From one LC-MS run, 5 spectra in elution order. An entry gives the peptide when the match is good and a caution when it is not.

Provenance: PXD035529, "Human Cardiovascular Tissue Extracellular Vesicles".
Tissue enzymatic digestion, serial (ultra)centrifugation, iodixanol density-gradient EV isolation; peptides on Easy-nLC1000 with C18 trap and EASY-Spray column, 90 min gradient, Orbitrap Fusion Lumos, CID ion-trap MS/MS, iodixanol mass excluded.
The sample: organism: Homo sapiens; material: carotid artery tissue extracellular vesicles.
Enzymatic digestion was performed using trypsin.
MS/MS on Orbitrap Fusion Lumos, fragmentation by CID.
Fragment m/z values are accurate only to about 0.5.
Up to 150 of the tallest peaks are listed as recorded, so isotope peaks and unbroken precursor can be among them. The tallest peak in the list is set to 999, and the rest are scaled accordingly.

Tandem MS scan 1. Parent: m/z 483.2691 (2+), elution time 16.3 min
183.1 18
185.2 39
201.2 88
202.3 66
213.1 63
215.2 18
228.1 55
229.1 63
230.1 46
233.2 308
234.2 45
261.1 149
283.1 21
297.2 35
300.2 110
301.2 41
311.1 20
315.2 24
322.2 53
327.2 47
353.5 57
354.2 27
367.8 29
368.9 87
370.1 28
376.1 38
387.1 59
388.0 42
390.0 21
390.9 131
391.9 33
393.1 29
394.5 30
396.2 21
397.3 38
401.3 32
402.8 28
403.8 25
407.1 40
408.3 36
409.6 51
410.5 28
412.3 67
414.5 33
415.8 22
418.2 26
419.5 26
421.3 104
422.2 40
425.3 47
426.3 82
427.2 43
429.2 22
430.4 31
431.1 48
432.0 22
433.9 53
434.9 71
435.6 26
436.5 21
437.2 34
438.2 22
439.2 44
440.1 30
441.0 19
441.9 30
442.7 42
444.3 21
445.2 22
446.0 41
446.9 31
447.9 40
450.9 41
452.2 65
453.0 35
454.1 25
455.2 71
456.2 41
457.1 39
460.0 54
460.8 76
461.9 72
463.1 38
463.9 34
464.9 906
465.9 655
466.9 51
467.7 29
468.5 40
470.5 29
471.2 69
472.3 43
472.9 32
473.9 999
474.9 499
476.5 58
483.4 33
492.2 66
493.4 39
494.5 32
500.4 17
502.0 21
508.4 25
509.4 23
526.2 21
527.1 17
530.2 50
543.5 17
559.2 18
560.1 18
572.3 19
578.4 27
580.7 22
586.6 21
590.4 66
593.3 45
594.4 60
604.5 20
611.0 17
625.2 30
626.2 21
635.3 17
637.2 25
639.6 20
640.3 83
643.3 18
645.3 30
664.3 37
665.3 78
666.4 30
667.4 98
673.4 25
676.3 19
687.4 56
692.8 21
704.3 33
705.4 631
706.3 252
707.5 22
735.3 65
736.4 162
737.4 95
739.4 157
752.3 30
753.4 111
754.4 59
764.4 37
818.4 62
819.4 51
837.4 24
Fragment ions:
233.2: a2
261.1: b2
376.1: b3
473.9: parent-H2O 2+
705.4: y6
706.3: y6 M+1
818.4: y7
Sequence: FIDDSLKK (prob. 0.95)
Calculated mass: 964.5229 Da
Mass error: +0.7 ppm
Intensity explained: 23%
Source protein: Collagenase ColH (colH, Q46085)

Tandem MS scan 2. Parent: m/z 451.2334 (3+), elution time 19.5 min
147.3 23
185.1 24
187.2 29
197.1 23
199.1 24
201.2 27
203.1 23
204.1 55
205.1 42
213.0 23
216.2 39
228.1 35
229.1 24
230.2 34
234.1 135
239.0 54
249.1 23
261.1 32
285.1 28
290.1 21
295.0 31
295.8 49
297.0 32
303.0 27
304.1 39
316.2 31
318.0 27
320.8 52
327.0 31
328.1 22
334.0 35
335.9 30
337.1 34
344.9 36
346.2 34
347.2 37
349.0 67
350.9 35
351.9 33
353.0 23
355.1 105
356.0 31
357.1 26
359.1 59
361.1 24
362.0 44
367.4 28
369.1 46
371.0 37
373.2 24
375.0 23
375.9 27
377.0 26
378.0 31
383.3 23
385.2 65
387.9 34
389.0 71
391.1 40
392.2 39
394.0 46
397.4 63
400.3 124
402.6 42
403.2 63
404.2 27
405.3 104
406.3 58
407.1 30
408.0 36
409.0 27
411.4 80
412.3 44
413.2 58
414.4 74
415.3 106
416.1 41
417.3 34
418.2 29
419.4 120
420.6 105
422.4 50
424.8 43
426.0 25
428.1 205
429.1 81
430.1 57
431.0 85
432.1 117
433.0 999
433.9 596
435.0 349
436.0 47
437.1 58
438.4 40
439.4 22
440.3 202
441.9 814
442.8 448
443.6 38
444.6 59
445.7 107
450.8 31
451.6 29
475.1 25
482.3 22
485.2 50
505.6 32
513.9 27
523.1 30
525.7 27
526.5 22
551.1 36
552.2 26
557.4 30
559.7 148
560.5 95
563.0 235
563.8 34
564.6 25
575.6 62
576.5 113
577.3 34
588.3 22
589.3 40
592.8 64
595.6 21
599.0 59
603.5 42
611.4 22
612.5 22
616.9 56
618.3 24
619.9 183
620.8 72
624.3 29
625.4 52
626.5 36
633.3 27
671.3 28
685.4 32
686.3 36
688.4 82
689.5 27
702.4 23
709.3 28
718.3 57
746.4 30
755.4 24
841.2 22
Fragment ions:
228.1: b2
234.1: y2
432.1: y8 2+
559.7: b10 2+
563.0: y10 2+
576.5: b5
619.9: y11 2+
688.4: y6-NH3
689.5: y6-NH3 M+1
Sequence: INNFSADIKDSK (prob. 0.90)
Calculated mass: 1350.6779 Da
Mass error: +0.3 ppm
Intensity explained: 10%
Source protein: Plastin-3 (PLS3, P13797)

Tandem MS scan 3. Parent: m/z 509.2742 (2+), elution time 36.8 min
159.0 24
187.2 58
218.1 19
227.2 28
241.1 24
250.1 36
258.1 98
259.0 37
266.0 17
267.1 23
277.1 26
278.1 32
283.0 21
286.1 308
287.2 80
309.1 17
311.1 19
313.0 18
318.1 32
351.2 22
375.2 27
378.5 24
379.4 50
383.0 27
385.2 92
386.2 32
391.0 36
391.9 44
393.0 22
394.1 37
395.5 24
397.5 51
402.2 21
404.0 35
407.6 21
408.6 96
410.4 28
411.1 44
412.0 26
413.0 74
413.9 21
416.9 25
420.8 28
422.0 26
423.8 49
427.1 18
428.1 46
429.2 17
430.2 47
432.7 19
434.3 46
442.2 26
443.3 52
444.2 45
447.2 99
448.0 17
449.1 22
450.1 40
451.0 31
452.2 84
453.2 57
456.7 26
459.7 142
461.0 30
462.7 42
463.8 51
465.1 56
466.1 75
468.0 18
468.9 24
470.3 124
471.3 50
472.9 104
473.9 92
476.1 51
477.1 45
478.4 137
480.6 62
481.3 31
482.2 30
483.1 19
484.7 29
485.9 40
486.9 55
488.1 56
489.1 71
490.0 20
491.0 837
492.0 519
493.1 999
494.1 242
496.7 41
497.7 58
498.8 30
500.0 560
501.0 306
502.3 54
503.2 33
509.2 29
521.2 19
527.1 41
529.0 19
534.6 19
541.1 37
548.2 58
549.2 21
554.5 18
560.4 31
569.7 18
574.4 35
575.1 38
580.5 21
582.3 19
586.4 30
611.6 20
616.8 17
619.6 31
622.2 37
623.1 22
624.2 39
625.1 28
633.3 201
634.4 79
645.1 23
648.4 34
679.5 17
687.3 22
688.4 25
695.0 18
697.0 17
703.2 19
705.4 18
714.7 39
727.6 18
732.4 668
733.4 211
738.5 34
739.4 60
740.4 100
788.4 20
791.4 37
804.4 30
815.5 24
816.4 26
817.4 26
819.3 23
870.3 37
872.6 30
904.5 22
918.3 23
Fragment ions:
159.0: immonium W
258.1: a2 or y2-H2O
286.1: b2
385.2: b3
386.2: b3 M+1
452.2: y4-H2O
459.7: y7 2+
470.3: y4
471.3: y4 M+1
500.0: parent-H2O 2+
548.2: b4
549.2: b4 M+1
633.3: y5
634.4: y5 M+1
732.4: y6
733.4: y6 M+1
Sequence: VWVYPPEK (prob. 0.55)

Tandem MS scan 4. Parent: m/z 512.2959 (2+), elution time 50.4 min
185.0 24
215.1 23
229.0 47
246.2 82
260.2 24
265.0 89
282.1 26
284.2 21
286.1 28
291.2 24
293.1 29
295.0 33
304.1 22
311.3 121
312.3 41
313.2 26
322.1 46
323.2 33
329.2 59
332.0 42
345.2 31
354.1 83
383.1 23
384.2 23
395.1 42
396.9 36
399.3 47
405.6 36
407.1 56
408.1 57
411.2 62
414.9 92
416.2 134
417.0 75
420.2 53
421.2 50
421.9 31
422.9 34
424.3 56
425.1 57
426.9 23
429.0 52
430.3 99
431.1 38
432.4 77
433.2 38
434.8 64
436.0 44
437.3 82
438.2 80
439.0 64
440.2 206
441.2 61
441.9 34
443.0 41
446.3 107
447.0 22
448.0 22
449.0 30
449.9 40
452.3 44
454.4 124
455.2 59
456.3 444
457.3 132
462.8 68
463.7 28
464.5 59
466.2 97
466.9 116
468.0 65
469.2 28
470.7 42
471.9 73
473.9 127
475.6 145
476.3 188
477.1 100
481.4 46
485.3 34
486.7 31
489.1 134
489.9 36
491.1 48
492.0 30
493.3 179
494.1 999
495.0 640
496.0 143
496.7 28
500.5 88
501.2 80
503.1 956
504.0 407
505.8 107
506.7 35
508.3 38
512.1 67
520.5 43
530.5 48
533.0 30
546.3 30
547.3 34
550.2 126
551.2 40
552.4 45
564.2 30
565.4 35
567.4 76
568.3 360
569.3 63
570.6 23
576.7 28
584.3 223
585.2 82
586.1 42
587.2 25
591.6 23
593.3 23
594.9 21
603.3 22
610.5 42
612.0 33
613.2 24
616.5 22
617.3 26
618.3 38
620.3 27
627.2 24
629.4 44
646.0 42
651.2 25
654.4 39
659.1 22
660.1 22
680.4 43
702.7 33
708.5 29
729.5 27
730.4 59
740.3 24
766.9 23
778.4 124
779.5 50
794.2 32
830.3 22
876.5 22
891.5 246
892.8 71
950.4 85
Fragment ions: none made
Sequence: none found

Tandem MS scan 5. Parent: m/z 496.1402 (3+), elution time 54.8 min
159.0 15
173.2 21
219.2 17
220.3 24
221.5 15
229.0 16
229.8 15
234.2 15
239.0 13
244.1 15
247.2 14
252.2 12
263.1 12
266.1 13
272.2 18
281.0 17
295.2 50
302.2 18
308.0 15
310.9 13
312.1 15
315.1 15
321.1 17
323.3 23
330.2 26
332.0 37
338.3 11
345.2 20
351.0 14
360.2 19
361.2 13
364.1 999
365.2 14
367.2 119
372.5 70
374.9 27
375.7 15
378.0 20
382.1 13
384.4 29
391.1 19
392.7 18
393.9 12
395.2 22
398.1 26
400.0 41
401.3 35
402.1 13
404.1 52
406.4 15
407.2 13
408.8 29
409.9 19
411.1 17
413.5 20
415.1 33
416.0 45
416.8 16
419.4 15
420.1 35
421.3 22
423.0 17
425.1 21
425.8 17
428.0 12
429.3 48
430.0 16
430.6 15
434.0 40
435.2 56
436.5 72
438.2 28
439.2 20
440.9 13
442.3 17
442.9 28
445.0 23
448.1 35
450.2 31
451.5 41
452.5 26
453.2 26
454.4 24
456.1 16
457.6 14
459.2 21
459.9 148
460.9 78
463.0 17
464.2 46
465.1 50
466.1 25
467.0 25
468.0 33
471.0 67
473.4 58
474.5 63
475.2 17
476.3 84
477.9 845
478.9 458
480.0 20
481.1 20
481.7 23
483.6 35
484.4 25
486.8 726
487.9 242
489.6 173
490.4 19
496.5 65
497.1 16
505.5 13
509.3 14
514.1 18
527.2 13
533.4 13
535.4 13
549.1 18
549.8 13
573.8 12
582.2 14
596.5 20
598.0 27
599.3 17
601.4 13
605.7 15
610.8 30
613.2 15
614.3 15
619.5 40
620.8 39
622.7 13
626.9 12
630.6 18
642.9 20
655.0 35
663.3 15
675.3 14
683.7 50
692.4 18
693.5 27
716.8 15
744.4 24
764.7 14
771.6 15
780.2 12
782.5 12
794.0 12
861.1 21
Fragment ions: none made
Sequence: no peptide assigned